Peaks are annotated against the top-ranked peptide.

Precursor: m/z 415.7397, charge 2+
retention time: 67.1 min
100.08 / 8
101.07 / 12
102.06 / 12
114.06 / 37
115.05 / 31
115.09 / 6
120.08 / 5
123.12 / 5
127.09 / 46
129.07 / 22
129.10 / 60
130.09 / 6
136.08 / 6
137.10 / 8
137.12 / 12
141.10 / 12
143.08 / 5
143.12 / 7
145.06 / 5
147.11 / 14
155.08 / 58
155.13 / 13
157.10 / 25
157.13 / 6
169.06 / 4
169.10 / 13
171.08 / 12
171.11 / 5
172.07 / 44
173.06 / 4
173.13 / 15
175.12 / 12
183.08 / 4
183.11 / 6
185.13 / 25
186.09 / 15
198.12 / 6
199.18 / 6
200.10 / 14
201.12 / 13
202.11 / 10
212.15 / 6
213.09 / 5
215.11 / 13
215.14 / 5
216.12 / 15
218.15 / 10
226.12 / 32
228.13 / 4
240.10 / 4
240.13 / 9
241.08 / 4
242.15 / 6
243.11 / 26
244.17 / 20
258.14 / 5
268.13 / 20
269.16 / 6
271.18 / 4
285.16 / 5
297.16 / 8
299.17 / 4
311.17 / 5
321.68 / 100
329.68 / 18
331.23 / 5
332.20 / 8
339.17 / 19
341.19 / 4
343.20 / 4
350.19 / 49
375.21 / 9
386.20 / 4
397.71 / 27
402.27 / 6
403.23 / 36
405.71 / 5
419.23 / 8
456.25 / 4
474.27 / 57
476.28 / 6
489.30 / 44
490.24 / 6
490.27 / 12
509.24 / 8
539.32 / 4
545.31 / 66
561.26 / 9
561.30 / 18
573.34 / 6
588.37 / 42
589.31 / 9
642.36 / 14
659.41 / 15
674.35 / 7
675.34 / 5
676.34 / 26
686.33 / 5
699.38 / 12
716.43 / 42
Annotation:
y1-H2O 129.10
b2 172.07
y5 489.30
y8 716.43
y6 588.37
b1 115.05
b3 243.11
y7 659.41
y1 147.11
a3 215.11
y2-NH3 201.12
y2 218.15
y4 402.27
y1-NH3 130.09
y3 331.23
Best candidate: (+43.01)-AGAVSALAK (0.99)
Modified residues: carbamylation on the N-terminus | Formula: C35H63N11O12 | Mass error: -1.1 ppm | Intensity explained: 24% | Bond coverage: 8 of 8 | Protein: Coatomer subunit gamma-1 (COPG1, Q9Y678) | Taxon: Homo sapiens

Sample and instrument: The sample originates from Homo sapiens. Sample conditions: material: cells; strain: 143B.TK- and its rho0 derivative (mixed); method: SILAC labelling, Q Exactive; silac mix: rho0 cells versus parental 143B.TK- cells. The digestion used trypsin. Spectra were acquired by HCD fragmentation.